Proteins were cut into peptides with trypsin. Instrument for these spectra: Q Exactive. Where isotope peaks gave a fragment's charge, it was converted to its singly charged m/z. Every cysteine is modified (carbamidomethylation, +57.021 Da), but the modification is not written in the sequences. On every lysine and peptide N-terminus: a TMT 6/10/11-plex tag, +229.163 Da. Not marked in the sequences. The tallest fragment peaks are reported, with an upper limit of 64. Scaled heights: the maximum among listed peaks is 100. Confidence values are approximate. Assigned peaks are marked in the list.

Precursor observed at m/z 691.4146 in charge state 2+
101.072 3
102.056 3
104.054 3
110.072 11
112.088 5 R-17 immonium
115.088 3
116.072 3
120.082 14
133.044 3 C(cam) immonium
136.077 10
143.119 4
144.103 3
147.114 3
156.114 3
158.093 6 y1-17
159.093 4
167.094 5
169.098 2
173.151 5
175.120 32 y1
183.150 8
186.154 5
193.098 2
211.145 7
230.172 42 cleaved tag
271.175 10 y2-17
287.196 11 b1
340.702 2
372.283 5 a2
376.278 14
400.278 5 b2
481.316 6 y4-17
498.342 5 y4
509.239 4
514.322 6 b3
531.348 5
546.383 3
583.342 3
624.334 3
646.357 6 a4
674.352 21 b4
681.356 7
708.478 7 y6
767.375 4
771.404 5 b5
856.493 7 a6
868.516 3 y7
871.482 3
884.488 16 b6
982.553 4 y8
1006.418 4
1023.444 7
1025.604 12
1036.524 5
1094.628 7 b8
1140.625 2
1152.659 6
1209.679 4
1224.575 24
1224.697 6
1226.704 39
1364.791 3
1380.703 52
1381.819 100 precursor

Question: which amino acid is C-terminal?
It is arginine (R).

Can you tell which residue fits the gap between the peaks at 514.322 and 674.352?
The gap comes to 160.030. The residue that fits is cysteine (C) with carbamidomethylation, residue mass 160.031.

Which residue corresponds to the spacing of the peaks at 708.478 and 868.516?
The distance between the peaks is 160.038, which fits the residue mass of cysteine (C) with carbamidomethylation, 160.031.

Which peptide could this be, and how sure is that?
GLNCPLPILR, confident

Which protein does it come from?
Predicted redox protein, regulator of disulfide-bond formation (H16_A2760, Q0K832), residues 11 to 20.

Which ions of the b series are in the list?
b1, b2, b3, b4, b5, b6 and b8.

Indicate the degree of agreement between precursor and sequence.
We calculate m/z 691.4130, so the error is +2.3 ppm.

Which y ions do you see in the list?
y1, y4, y6, y7 and y8.